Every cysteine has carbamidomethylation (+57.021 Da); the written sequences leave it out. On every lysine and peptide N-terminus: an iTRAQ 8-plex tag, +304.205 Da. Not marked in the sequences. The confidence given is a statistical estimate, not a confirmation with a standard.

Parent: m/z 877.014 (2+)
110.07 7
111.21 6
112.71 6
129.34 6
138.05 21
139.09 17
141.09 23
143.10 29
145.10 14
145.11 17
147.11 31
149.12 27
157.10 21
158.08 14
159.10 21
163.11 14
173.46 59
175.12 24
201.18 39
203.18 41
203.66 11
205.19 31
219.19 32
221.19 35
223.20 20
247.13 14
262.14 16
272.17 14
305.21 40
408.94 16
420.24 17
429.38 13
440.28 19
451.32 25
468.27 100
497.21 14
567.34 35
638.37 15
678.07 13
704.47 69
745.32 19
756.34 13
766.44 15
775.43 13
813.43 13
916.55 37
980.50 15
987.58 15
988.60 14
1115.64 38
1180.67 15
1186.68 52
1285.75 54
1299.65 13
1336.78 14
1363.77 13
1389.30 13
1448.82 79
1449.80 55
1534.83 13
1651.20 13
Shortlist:
1. YVAQAPDKPR: 99%
Molecular formula: C65[13C]14H129N21[15N]2O21
Intensity explained: 32%
Backbone bonds with an ion: 8 of 9
Stretches of unproven order: P6-D7
Identified fragments: 175.12 [y1] | 272.17 [y2] | 704.47 [y3] | 916.55 [y5] | 987.58 [y6] | 1115.64 [y7] | 1186.68 [y8] | 1285.75 [y9] | 468.27 [b1] | 567.34 [b2] | 638.37 [b3] | 766.44 [b4] | 440.28 [a1]

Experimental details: Sample: Sus scrofa domesticus. Sample details: run type: fraction series; strain: Duroc x Landrace x Large White crossbred; material: longissimus dorsi skeletal muscle; multiplexed diets: control (1.31% lysine), lysine deficiency (0.83% lysine), lysine rescue, pooled reference; fraction: 14. Peptides were generated by digestion with trypsin. Note that the data were acquired on Orbitrap Fusion with HCD fragmentation.